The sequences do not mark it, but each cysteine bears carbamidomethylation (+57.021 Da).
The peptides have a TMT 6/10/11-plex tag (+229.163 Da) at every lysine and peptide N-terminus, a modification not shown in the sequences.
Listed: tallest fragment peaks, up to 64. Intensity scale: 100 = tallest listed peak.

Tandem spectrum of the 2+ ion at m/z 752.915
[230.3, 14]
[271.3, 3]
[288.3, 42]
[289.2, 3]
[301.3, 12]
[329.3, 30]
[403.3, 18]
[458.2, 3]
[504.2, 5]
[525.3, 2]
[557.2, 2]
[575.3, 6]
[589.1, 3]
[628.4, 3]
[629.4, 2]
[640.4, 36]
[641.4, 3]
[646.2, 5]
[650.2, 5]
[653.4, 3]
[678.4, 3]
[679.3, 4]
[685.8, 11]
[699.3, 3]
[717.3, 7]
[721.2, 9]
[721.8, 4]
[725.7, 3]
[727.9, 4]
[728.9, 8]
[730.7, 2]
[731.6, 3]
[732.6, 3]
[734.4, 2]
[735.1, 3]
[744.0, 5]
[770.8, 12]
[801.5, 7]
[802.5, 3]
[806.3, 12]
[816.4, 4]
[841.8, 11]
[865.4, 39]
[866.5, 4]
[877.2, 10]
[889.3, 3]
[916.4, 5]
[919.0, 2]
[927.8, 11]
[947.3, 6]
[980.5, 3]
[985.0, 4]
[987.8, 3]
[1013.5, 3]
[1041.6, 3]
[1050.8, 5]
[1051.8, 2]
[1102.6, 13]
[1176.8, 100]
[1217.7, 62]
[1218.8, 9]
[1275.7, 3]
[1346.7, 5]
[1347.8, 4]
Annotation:
1176.8 y_10
1217.7 b_9
288.3 y_2
865.4 y_7
640.4 b_4
329.3 b_1
403.3 y_3
1102.6 b_8
301.3 a_1
1218.8 b_9 M+1
744.0 p-H2O++
916.4 b_6
866.5 y_7 M+1
980.5 y_8
641.4 b_4 M+1
734.4 y_6-H2O
525.3 b_3
Candidate peptides:
- VPVDLYADDLR [99%]
Modifications: only the fixed ones; Monoisotopic mass: 1503.8136 Da; Explained intensity: 62%; Bond coverage: 6 of 10; Source protein: Phospholipase B-like (PAPYR_3285, A0ABQ8UTF2); Location: 352-362; Organism: Paratrimastix pyriformis; Residues whose order the peaks leave open: P2-V3, L5-Y6, A7-D8, L10-R11

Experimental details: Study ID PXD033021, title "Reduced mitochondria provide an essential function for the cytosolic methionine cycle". This sample is of Paratrimastix pyriformis origin. Sample conditions: material: cells; tmt channels: differential centrifugation subcellular fractions (LOPIT). Protease: trypsin. Instrument = Orbitrap Fusion; fragmentation = CID. Fragment m/z values are accurate only to about 0.5.